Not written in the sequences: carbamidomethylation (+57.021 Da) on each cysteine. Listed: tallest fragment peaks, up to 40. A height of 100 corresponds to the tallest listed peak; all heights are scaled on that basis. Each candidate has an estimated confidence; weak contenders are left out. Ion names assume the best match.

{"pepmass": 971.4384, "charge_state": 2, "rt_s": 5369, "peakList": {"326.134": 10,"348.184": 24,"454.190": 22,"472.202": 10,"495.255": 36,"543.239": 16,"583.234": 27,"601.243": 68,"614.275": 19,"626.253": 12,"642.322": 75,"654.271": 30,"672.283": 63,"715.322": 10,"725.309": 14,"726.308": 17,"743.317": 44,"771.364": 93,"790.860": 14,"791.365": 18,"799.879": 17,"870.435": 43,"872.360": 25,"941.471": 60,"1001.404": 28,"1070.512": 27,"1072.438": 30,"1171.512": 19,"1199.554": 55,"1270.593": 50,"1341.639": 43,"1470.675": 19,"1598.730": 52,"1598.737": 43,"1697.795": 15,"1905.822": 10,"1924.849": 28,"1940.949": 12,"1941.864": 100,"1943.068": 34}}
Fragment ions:
- 348.184: y3 +NSK
- 495.255: y4 +F
- 642.322: y5 +F
- 771.364: y6 +E
- 870.435: y7 +V
- 941.471: y8 +A
- 1070.512: y9 +E
- 1199.554: y10 +E
- 1270.593: y11 +A
- 1341.639: y12 +A
- 1470.675: y13 +E
- 1598.730: y14 +Q
- 1697.795: y15 +V
- 472.202: b4
- 601.243: b5 +E
- 672.283: b6 +A
- 743.317: b7 +A
- 872.360: b8 +E
- 1001.404: b9 +E
- 1072.438: b10 +A
- 1171.512: b11 +V
- 790.860: y14-H2O++
- 326.134: b3-H2O
- 454.190: b4-H2O
- 583.234: b5-H2O
- 654.271: b6-H2O
- 725.309: b7-H2O
- 715.322: a7
- 1941.864: p
- 791.365: y14-H2O++ isotope
Interpretation: EDVQEAAEEAVEFFNSK
Est. probability: 99%
Runners-up: none
Mods: none
Chemical formula: C84H124N20O33
Calculated mass: 1940.8640 Da
Matched intensity: 84%
Precursor neutral mass: 1940.862 Da
Order taken from the database: E1-D2, N15-K17

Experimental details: Peptides were produced with trypsin as the protease. Instrument: timsTOF Pro.